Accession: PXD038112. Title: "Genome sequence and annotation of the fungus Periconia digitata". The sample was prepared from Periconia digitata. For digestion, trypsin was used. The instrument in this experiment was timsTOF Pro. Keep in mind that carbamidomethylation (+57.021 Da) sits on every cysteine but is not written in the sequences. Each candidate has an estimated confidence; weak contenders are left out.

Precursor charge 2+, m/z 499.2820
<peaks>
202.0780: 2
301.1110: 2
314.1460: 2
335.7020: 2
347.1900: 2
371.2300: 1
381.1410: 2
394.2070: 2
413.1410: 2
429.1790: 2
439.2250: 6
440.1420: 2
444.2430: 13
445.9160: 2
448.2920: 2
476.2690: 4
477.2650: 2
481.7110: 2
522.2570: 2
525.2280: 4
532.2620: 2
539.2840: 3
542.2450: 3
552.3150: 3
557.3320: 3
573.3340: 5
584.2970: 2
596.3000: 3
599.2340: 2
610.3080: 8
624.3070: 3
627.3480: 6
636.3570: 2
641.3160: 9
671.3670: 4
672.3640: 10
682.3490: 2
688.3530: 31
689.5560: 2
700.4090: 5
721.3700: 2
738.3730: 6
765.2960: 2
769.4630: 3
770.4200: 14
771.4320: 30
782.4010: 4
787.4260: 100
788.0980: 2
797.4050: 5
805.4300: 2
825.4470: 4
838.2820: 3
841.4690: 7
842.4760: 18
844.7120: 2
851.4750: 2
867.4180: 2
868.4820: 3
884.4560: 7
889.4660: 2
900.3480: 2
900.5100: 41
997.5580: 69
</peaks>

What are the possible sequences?
PLVDNAQIK 99%

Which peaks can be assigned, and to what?
int(DNA) (301.1110); int(NAQ) (314.1460); y(3)-NH3 (371.2300); b(5)-NH3 (522.2570); b(5) (539.2840); y(5) (573.3340); b(6) (610.3080); y(6) (688.3530); b(7) (738.3730); y(7) (787.4260); b(8) (851.4750); y(8) (900.5100); precursor (997.5580)

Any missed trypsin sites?
There are none.

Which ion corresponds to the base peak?
m/z 787.4260, ion y(7), the last 7 residues (VDNAQIK), charge 1+.